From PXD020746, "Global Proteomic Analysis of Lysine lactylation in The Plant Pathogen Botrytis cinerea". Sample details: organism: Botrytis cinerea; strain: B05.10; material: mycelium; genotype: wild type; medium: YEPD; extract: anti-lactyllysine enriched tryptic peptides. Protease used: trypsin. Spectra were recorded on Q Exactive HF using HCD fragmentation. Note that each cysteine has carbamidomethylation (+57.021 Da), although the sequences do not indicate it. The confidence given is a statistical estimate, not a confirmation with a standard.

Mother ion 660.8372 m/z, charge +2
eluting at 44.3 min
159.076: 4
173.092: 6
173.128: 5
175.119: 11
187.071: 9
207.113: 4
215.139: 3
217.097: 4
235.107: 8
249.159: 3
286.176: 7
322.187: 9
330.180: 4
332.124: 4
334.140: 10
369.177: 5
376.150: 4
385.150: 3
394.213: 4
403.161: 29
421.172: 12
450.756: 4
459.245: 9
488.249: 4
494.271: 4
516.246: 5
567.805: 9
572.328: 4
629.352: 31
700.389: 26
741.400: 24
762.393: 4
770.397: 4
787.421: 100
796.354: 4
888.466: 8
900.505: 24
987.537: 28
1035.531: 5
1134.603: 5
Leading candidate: ADFSISAGLHFR [confident]
Molecular formula: C60H89N17O17; Precursor mass error: -1.8 ppm; Share of listed intensity explained: 79%; Backbone bonds with an ion: 10 of 11; Neutral mass: 1319.660 Da
Peak labels:
- y7, 787.421
- y5, 629.352
- b4-H2O, 403.161
- y9, 987.537
- y6, 700.389
- y8, 900.505
- b4, 421.172
- y1, 175.119
- b3, 334.140
- y3, 459.245
- y10²⁺, 567.805
- y2, 322.187
- b2, 187.071
- int. FS, 235.107
- y10, 1134.603
- b5-H2O, 516.246
- a2, 159.076
- y7²⁺, 394.213
- y4, 572.328
- y7-NH3, 770.397
- y8²⁺, 450.756
- y9²⁺, 494.271
- int. FS-H2O, 217.097
- int. FS-CO, 207.113